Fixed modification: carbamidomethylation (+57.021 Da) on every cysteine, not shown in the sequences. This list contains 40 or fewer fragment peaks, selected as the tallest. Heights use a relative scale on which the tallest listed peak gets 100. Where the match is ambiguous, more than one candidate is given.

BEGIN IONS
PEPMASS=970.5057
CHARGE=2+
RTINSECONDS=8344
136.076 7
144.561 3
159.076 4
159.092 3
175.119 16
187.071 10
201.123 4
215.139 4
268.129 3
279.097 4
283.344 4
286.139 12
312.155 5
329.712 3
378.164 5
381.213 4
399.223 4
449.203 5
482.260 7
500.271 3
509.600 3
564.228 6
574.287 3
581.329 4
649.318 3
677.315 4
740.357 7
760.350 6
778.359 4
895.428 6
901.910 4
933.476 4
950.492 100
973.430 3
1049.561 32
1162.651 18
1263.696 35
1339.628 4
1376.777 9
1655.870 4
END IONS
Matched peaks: 136.08 Imm-Y, 159.08 a2, 175.12 y1, 187.07 b2, 201.12 internal IS, 215.14 internal IT, 268.13 b3-H2O, 279.10 internal YD, 286.14 b3, 378.16 internal VYD, 449.20 b4, 564.23 b5, 649.32 a6, 677.32 b6, 740.36 y6, 760.35 b7-H2O, 778.36 b7, 933.48 y8-NH3, 950.49 y8, 1049.56 y9, 1162.65 y10, 1263.70 y11, 1376.78 y12
Top hit: GEVYDITLVPISISYDR
ID confidence: high, 99%
Not ruled out: none
Error: +1.5 ppm | Bonds covered: 10 of 16 | From protein: Glyceronephosphate O-acyltransferase 2 (gnpat2, A0A8P4GG48) | Protein's organism: Dicentrarchus labrax | Neutral mass: 1938.997 Da

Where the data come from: Taxon: Dicentrarchus labrax. Experimental condition: material: liver; time: 85 days of feeding. Protease used: trypsin. Acquisition was done on Q Exactive.